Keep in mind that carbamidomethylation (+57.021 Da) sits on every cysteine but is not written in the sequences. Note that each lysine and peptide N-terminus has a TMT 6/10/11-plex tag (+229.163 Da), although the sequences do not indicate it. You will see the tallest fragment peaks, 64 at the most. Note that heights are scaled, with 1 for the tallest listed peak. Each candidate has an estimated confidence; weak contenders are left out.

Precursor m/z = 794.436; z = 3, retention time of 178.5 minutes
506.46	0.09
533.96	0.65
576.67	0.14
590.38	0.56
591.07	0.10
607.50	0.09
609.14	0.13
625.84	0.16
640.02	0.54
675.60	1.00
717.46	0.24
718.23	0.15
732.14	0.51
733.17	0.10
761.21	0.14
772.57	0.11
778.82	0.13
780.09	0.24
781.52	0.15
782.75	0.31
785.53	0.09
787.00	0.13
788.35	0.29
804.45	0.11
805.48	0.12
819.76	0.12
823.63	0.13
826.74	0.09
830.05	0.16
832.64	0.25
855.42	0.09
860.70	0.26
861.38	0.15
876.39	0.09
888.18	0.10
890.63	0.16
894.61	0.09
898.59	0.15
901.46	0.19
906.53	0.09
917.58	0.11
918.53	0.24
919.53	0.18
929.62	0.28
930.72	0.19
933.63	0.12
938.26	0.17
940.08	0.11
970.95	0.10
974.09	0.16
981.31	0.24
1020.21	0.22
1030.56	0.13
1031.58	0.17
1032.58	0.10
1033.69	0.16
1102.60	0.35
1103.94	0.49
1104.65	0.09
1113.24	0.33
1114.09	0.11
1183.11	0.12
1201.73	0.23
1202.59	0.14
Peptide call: DFQPVLHLVALNSPLSGGMR via the M+1 peak
Estimated probability: 80%
Close rivals: DFQ(+0.98)PVLHLVALNSPLSGGMR (confidence 5%)
Protein's organism: Homo sapiens; Neutral mass: 2380.286 Da (M+1 peak)
Matched peaks (top candidate):
533.96 → b7 2+
590.38 → b8 2+
640.02 → b9 2+
675.60 → b10 2+
717.46 → y7 or b4
732.14 → b11 2+
782.75 → y15 2+
804.45 → y8
832.64 → y16 2+ or b13 2+
901.46 → y9-NH3
918.53 → y9
929.62 → b6
930.72 → b6 M+1
981.31 → b16 2+
1031.58 → y10
1032.58 → y10 M+1
1102.60 → y11
1103.94 → b19 2+
1201.73 → y12
1202.59 → y12 M+1

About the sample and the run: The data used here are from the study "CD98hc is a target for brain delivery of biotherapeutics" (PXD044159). The origin of the sample is Homo sapiens. Digestion protease: trypsin. Spectra were recorded on Orbitrap Fusion using CID fragmentation. Fragments were measured at unit resolution, so match them within 0.5 m/z.